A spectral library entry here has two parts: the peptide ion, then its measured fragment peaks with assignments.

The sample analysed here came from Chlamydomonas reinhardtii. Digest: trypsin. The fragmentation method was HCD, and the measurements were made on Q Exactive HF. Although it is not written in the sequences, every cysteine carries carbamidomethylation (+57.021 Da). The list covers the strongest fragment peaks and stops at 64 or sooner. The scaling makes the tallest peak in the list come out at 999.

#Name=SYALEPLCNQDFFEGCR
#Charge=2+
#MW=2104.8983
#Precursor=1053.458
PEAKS
| 120.081 | 68 | F immonium,
| 129.102 | 66 |,
| 131.070 | 57 |,
| 133.043 | 108 | C(cam) immonium,
| 136.076 | 159 | Y immonium,
| 147.101 | 195 |,
| 157.134 | 148 | internal AL-CO,
| 159.091 | 87 |,
| 169.134 | 145 |,
| 175.119 | 115 | y_1,
| 183.150 | 174 | internal PL-CO,
| 185.129 | 249 | internal AL,
| 197.129 | 87 |,
| 204.135 | 88 |,
| 211.144 | 118 | internal PL,
| 212.103 | 220 |,
| 223.107 | 311 | a_2,
| 235.108 | 68 | internal YA,
| 243.133 | 81 | internal LE,
| 251.103 | 634 | b_2,
| 254.114 | 161 |,
| 272.127 | 82 |,
| 291.167 | 62 |,
| 304.129 | 64 | b_3-H2O,
| 314.172 | 82 | internal ALE,
| 322.140 | 999 | b_3,
| 335.148 | 63 | y_2,
| 362.137 | 76 |,
| 363.114 | 75 |,
| 371.137 | 73 |,
| 371.184 | 90 |,
| 380.145 | 56 |,
| 392.172 | 262 | y_3,
| 404.250 | 55 |,
| 406.161 | 67 |,
| 407.226 | 72 | a_4,
| 433.172 | 67 |,
| 435.226 | 113 | b_4,
| 451.183 | 62 |,
| 521.213 | 166 | y_4,
| 668.279 | 131 | y_5,
| 763.391 | 56 |,
| 771.824 | 198 | y_12++,
| 815.350 | 247 | y_6,
| 868.939 | 68 |,
| 930.385 | 112 | y_7,
| 931.377 | 57 |,
| 957.503 | 232 |,
| 958.493 | 68 |,
| 1028.542 | 76 |,
| 1058.432 | 57 | y_8,
| 1143.554 | 82 |,
| 1172.480 | 162 | y_9,
| 1214.582 | 74 |,
| 1233.548 | 67 |,
| 1315.633 | 67 |,
| 1332.514 | 241 | y_10,
| 1419.624 | 72 |,
| 1445.592 | 53 | y_11,
| 1525.696 | 70 |,
| 1542.650 | 850 | y_12,
| 1545.635 | 74 |,
| 1671.673 | 106 | y_13,
| 1736.849 | 70 |
Certainty: 99%

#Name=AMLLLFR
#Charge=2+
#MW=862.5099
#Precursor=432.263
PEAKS
| 104.054 | 42 | M immonium,
| 110.072 | 152 |,
| 113.060 | 67 |,
| 114.092 | 51 |,
| 115.087 | 32 |,
| 120.081 | 134 | F immonium,
| 127.087 | 797 |,
| 129.055 | 49 |,
| 129.091 | 69 |,
| 131.070 | 188 |,
| 137.107 | 146 |,
| 138.097 | 40 |,
| 147.102 | 179 |,
| 147.112 | 32 |,
| 149.081 | 134 |,
| 158.093 | 30 | y_1-NH3,
| 165.102 | 171 |,
| 167.056 | 39 |,
| 168.056 | 43 |,
| 173.128 | 38 |,
| 175.090 | 505 | a_2,
| 175.119 | 243 | y_1,
| 187.096 | 47 |,
| 190.098 | 37 |,
| 193.097 | 999 |,
| 199.180 | 128 |,
| 203.085 | 336 | b_2,
| 205.107 | 34 |,
| 208.954 | 35 |,
| 210.950 | 38 |,
| 217.137 | 87 |,
| 227.175 | 85 |,
| 240.081 | 33 |,
| 240.113 | 35 |,
| 245.132 | 30 |,
| 255.146 | 119 |,
| 272.173 | 36 |,
| 277.130 | 38 |,
| 288.156 | 43 |,
| 305.161 | 128 | y_2-NH3,
| 313.159 | 40 |,
| 316.171 | 65 | b_3,
| 322.188 | 79 | y_2,
| 344.975 | 39 |,
| 345.973 | 105 |,
| 350.164 | 176 |,
| 350.679 | 94 |,
| 360.030 | 75 |,
| 361.027 | 164 |,
| 362.025 | 296 |,
| 363.024 | 80 |,
| 414.080 | 114 |,
| 415.036 | 53 |,
| 416.034 | 36 |,
| 418.246 | 42 | y_3-NH3,
| 435.272 | 285 | y_3,
| 472.289 | 48 |,
| 548.356 | 431 | y_4,
| 628.372 | 49 |,
| 661.439 | 551 | y_5,
| 672.403 | 459 |,
| 701.389 | 58 |,
| 717.305 | 84 |,
| 719.302 | 39 |
Certainty: 99%

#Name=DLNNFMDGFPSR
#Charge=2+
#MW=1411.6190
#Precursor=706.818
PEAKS
| 101.072 | 65 |,
| 102.055 | 109 |,
| 103.039 | 108 |,
| 104.053 | 137 | M immonium,
| 110.072 | 151 |,
| 112.087 | 73 | R-NH3 immonium,
| 113.060 | 76 |,
| 120.081 | 391 | F immonium,
| 129.102 | 85 |,
| 130.065 | 130 |,
| 130.086 | 67 |,
| 131.070 | 189 |,
| 133.032 | 79 |,
| 136.076 | 171 |,
| 141.102 | 67 |,
| 147.102 | 436 |,
| 149.081 | 119 |,
| 150.058 | 288 |,
| 157.134 | 128 |,
| 158.093 | 118 | y_1-NH3,
| 159.091 | 201 |,
| 173.128 | 388 |,
| 175.119 | 535 | y_1,
| 183.113 | 63 |,
| 184.071 | 73 |,
| 186.088 | 70 |,
| 187.144 | 67 |,
| 201.123 | 999 | a_2,
| 203.128 | 110 |,
| 212.067 | 72 |,
| 215.139 | 64 |,
| 228.134 | 114 | internal LN,
| 229.094 | 194 | internal NN,
| 229.118 | 250 | b_2,
| 233.150 | 65 |,
| 245.125 | 173 | y_2-NH3,
| 249.159 | 95 |,
| 262.151 | 101 | y_2,
| 263.143 | 141 |,
| 277.155 | 363 |,
| 300.155 | 332 |,
| 315.167 | 111 | a_3,
| 342.176 | 205 | y_3-NH3,
| 343.159 | 82 | b_3,
| 359.204 | 604 | y_3,
| 376.163 | 101 | internal NNF,
| 376.222 | 196 |,
| 392.193 | 272 |,
| 412.184 | 62 |,
| 440.173 | 85 | b_4-NH3,
| 506.272 | 90 | y_4,
| 522.303 | 435 |,
| 563.294 | 659 | y_5,
| 604.271 | 77 | b_5,
| 678.323 | 352 | y_6,
| 690.359 | 158 |,
| 691.340 | 145 |,
| 698.341 | 69 |,
| 738.373 | 108 |,
| 809.360 | 584 | y_7,
| 956.426 | 278 | y_8,
| 1070.476 | 143 | y_9,
| 1167.491 | 62 | y_10-NH3,
| 1184.511 | 67 | y_10
Certainty: 99%